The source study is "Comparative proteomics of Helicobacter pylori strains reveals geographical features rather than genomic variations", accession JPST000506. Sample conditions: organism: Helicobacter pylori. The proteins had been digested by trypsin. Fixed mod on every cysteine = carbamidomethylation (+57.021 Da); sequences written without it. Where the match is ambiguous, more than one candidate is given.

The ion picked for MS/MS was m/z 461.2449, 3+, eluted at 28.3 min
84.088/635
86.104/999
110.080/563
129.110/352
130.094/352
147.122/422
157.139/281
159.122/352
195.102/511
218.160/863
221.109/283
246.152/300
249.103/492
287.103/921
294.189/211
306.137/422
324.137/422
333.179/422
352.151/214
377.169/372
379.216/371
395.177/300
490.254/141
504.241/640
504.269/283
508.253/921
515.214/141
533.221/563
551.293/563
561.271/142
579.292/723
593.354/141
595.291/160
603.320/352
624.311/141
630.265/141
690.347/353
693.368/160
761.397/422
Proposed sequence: ALEHGAISVGNDAK
Confidence: 90%
Chemical formula: C58H96N18O21 | Intensity explained: 30% | Bonds covered: 6 of 13
Assignments:
287.103	int(GND)
508.253	b5
579.292	b6
504.241	y5
333.179	y3
761.397	b8-H2O
690.347	y7
603.320	y6